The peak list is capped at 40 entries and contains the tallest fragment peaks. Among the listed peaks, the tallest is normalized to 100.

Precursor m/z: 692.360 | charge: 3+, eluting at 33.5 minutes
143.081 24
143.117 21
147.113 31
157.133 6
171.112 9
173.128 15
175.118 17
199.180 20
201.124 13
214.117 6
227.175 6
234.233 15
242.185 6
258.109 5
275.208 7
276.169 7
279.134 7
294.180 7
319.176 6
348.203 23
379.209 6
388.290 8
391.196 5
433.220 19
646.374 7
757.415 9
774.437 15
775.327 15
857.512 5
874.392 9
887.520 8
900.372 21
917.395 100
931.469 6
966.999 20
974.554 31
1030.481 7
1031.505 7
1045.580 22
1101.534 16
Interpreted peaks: [(147.11, "y_1"), (275.21, "y_2"), (388.29, "y_3"), (646.37, "y_5"), (774.44, "y_6"), (887.52, "y_7"), (974.55, "y_8"), (1045.58, "y_9"), (931.47, "y_16 2+"), (967.00, "y_17 2+"), (143.08, "b_1"), (214.12, "b_2"), (917.40, "b_8"), (1030.48, "b_9"), (1101.53, "b_10"), (757.42, "y_6-NH3"), (379.21, "y_6-NH3 2+"), (900.37, "b_8-NH3"), (173.13, "internal SL-CO"), (201.12, "internal SL"), (242.19, "internal LK"), (258.11, "internal QE")]
Candidate peptides:
1) [+43.0058]-VASERDTDIASLQEELKK 0.99
PTMs: carbamylation on the N-terminus; Matched intensity: 65%; Cleavages seen: 11 of 17; Protein: Sarcolemmal membrane-associated protein (SLMAP, Q14BN4); Position in protein: 594-611; Species: Homo sapiens; Residues whose order the peaks leave open: S3-D8

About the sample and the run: Origin (species): Homo sapiens. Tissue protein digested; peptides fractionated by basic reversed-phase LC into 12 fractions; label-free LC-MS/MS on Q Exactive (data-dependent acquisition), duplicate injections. Sample details: material: lung tissue; clinical group: adjacent non-tumor lung; method: label-free LC-MS/MS, Q Exactive, basic reversed-phase fractionation; fraction: bRPLC fraction 08. Proteolytic enzyme: trypsin. Peptides were fragmented with HCD.